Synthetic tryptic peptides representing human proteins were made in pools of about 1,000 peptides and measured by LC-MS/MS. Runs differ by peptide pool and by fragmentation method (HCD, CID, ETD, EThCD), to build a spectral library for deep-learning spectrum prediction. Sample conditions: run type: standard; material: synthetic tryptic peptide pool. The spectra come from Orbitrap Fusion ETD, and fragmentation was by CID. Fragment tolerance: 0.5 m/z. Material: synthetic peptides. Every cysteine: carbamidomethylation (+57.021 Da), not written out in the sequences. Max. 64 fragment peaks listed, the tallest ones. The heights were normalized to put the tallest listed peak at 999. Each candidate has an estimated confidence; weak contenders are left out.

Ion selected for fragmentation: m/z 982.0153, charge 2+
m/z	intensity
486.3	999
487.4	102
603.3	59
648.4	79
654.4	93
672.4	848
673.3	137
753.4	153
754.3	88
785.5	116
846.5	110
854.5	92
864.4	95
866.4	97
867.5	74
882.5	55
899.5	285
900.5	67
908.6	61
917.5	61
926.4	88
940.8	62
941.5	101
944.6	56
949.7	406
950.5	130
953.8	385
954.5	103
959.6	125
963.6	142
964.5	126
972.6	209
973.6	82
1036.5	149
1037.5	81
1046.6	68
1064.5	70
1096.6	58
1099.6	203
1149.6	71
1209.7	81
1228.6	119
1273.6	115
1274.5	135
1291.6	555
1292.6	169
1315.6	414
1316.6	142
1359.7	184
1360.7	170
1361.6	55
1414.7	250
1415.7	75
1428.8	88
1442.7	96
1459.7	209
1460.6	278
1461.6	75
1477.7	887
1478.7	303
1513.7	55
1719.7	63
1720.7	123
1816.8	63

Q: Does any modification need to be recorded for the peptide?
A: Modifications to report: none.

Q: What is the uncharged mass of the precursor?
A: With 1.00728 as the proton mass, (m/z − 1.00728) × 2 = 1962.016 Da.

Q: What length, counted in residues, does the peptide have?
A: Number of residues: 17.

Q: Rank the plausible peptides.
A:
- FSSQVVSELSNIWPELK (confident, 99%)

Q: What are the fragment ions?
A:
486.3 → y4
672.4 → y5
785.5 → y6
899.5 → y7
1099.6 → y9
1228.6 → y10
1315.6 → y11
1414.7 → y12
1513.7 → y13
908.6 → y16++
648.4 → b6
864.4 → b8
1064.5 → b10
1291.6 → b12
1477.7 → b13
1816.8 → b16
654.4 → y5-H2O
882.5 → y7-NH3
1046.6 → b10-H2O
1273.6 → b12-H2O
1274.5 → b12-NH3
1459.7 → b13-H2O
1460.6 → b13-NH3
1036.5 → a10
487.4 → y4 isotope
673.3 → y5 isotope
900.5 → y7 isotope
1292.6 → b12 isotope
1316.6 → y11 isotope
1415.7 → y12 isotope
1461.6 → b13-NH3 isotope
1478.7 → b13 isotope

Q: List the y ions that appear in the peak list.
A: y4, y5, y6, y7, y9, y10, y11, y12, y13 and y16.

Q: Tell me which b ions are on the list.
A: b6, b8, b10, b12, b13 and b16.